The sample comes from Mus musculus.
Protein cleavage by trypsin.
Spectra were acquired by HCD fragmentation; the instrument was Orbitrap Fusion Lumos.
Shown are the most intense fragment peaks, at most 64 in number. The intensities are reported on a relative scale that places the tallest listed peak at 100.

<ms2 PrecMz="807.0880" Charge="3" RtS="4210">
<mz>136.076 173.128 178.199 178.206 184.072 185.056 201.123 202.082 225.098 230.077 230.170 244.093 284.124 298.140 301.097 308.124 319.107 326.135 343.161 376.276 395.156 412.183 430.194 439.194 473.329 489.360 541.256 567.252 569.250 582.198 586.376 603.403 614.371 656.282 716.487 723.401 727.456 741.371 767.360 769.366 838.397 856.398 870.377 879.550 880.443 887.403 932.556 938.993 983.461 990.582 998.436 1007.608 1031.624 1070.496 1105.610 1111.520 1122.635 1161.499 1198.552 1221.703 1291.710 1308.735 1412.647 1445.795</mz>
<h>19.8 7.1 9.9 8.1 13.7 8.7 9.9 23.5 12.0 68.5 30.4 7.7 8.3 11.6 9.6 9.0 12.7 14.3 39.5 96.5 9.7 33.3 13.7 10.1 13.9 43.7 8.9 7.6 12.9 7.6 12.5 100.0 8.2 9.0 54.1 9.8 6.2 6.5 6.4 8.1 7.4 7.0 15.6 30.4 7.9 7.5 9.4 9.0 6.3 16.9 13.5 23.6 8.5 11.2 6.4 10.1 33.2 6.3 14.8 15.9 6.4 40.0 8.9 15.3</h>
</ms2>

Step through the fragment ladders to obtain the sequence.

Taking the precursor at m/z 807.0880 with its charge of 3+, we get a neutral mass of 2418.242 Da.

y ladder as read from the C-terminus, with water plus a proton (19.018) as the base:
y1 376.276: +357.258 = K(+229.16)
y2 489.360: +113.084 = L/I
y3 603.403: +114.043 = N
y4 716.487: +113.084 = L/I
y5 879.550: +163.063 = Y
y6 1007.608: +128.058 = Q
y7 1122.635: +115.027 = D
y8 1221.703: +99.068 = V
y9 1308.735: +87.032 = S
y10 1445.795: +137.060 = H
From: last y ion; to: whole peptide (MH+); difference: 973.45 = a gap that this step does not resolve

Starting from a proton (1.007), the b series reads from the N-terminus:
b2 230.077: +229.070 = a gap that may be D + N (this step gives no order)
b3 343.161: +113.084 = L/I
b4 430.194: +87.033 = S
b 1111.520: +681.326 = a gap that this step does not resolve
b 1198.552: +87.032 = S
b 1412.647: +214.095 = a gap that may be D + V (this step gives no order)

Given the precursor mass, the b ion at 430.194 and the y ion at 1445.795 break bonds that are 544.27 apart: a gap that this step does not resolve

From these steps alone: (229.070 Da)LS(544.27 Da)HSVDQYLNLK[TMT6plex]. L is written for L/I.

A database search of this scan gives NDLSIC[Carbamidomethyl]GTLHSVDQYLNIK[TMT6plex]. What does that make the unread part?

ND accounts for the 229.070 gap (calc. 229.070).
IC[Carbamidomethyl]GTL accounts for the 544.27 gap (calc. 544.268).
The peptide's calculated mass is 2418.242 Da.

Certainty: 0.99
Fragment matches: y1+ +K[TMT6plex] = 376.276, y2+ +I = 489.360, y3+ +N = 603.403, y4+ +L = 716.487, y5+ +Y = 879.550, y6+ +Q = 1007.608, y7+ +D = 1122.635, y8+ +V = 1221.703, y9+ +S = 1308.735, y10+ +H = 1445.795, y10++ = 723.401, y14++ = 938.993, b2+ +ND = 230.077, b3+ +L = 343.161, b4+ +S = 430.194, b10+ = 1111.520, b11+ +S = 1198.552, b13+ +VD = 1412.647, y3-NH3+ = 586.376, y6-NH3+ = 990.582, y7-NH3+ = 1105.610, y9-NH3+ = 1291.710, b3-NH3+ = 326.135, b4-H2O+ = 412.183, a2+ = 202.082, internal LS-CO = 173.128, internal LS = 201.123, internal HS = 225.098, internal DQ = 244.093, internal C[Carbamidomethyl]GT-H2O = 301.097, internal C[Carbamidomethyl]GT = 319.107, internal HSVD = 439.194, imm. Y = 136.076, intact tag = 230.170